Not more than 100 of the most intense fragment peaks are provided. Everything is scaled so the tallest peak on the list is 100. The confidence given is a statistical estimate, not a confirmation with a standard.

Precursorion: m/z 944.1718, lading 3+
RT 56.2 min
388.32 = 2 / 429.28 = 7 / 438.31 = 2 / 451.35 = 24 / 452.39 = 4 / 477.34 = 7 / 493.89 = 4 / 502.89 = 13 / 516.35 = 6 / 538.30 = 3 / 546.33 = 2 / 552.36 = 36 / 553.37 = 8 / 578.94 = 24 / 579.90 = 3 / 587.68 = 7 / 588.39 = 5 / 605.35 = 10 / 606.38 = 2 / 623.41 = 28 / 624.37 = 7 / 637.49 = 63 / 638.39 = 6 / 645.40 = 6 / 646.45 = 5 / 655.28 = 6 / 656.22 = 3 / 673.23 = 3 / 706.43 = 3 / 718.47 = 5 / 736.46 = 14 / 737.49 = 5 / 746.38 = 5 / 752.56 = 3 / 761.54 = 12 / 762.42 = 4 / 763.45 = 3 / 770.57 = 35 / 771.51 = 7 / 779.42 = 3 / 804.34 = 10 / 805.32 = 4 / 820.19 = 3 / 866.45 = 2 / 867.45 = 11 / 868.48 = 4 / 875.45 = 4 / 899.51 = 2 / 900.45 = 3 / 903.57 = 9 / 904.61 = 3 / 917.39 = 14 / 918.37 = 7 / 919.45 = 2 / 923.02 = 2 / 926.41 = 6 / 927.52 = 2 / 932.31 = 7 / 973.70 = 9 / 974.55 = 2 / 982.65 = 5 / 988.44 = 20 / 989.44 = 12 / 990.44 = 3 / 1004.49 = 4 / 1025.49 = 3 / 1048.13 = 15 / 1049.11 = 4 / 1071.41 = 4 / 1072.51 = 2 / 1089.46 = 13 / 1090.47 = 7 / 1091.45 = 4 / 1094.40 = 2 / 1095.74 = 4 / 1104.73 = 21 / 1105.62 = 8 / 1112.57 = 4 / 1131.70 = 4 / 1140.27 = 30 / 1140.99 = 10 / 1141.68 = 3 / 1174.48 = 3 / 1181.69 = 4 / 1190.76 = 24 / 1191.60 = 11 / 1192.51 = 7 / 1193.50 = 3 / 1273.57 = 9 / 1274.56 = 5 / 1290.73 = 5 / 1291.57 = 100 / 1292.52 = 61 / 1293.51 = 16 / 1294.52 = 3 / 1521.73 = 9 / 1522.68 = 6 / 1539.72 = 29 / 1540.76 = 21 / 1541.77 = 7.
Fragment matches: 451.35 y1 +K(tmtpro); 552.36 y2 +T; 623.41 y3 +A; 736.46 y4 +L; 867.45 y5 +M; 1025.49 y7 +SA; 1112.57 y8 +S; 1539.72 y12; 770.57 y12(2+); 477.34 b2 +(tmtpro)-AT; 645.40 b4 +PA; 746.38 b5 +T; 875.45 b6 +E; 1004.49 b7 +E; 502.89 b7(2+); 1291.57 b10 +STV; 903.57 b15(2+); 1048.13 b18(2+) +SAM; 1104.73 b19(2+) +L; 1140.27 b20(2+) +A; 1190.76 b21(2+) +T; 605.35 y3-H2O; 761.54 y12-H2O(2+); 1273.57 b10-H2O; 973.70 b17-H2O(2+); 452.39 y1 isotope; 553.37 y2 isotope; 624.37 y3 isotope; 737.49 y4 isotope; 868.48 y5 isotope; 1274.56 b10-H2O isotope; 1292.52 b10 isotope; 1540.76 y12 isotope
Proposed sequence: (tmtpro)-ATPATEESTVPTTQSSAMLATK(tmtpro)
Probability correct: 99%
Mods: a TMTpro tag on the N-terminus and a TMTpro tag on K22 | Formula: C108[13C]14H206N26[15N]4O43S | Precursor error: +0.3 ppm | Cleavages seen: 13 of 21 | Protein's organism: Homo sapiens | Measured neutral mass: 2829.494 Da | Residues the ladder does not order: A1-T2, P3-A4, S8-V10, P11-Q14, S16-A17

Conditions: Material from Homo sapiens was analysed. Conditions of this sample: material: retina (macular punch inferior to fovea); mixed in multiplex: post-mortem interval 12 h and 18 h, 7 donors; fraction: high pH fraction 22% acetonitrile. For digestion, trypsin was used. Fragmentation by CID; spectra measured on Orbitrap Eclipse. Fragments were measured at unit resolution, so match them within 0.5 m/z.